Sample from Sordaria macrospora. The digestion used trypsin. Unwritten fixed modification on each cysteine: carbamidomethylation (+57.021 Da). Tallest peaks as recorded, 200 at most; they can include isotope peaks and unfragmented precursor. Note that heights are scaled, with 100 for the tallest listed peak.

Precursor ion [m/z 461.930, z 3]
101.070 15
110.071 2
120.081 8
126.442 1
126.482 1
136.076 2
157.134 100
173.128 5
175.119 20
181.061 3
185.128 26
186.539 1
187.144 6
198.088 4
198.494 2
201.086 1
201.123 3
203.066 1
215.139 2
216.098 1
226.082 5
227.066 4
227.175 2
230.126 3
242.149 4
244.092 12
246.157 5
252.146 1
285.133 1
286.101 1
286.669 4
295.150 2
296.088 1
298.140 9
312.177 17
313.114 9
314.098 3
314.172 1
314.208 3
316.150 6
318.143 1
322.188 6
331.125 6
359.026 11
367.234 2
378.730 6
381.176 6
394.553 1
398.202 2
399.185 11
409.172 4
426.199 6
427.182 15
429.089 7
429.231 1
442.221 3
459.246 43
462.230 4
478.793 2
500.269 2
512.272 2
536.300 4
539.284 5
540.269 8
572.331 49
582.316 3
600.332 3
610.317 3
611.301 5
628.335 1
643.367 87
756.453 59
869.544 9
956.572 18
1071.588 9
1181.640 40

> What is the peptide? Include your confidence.
ALQDSLLALFHR (confidence 99%)

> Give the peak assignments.
101.070 Imm-Q; 110.071 Imm-H; 120.081 Imm-F; 157.134 a2; 173.128 int. SL-CO; 175.119 y1; 185.128 b2; 201.123 int. SL; 203.066 int. DS; 216.098 int. QD-CO; 227.175 int. LL; 230.126 y3^2; 242.149 int. LQ; 244.092 int. QD; 285.133 int. FH; 286.669 y4^2; 295.150 y2-NH3; 298.140 int. DSL-H2O; 312.177 y2; 313.114 int. QDS-H2O; 314.208 int. SLL; 316.150 int. DSL; 322.188 y5^2; 331.125 int. QDS; 378.730 y6^2; 442.221 y3-NH3; 459.246 y3; 478.793 y8^2; 536.300 y9^2; 572.331 y4; 600.332 y10^2; 610.317 b6-H2O; 611.301 b6-NH3; 628.335 b6; 643.367 y5; 756.453 y6; 869.544 y7; 956.572 y8; 1071.588 y9; 1181.640 y10-H2O

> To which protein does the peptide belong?
BZIP transcription factor (SMACR_01486, A0A8S8ZRY2), residues 107 to 118.

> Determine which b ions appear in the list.
b2 and b6.

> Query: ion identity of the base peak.
m/z 157.134 corresponds to a2, i.e. the first 2 residues (AL), charge 1+, minus CO.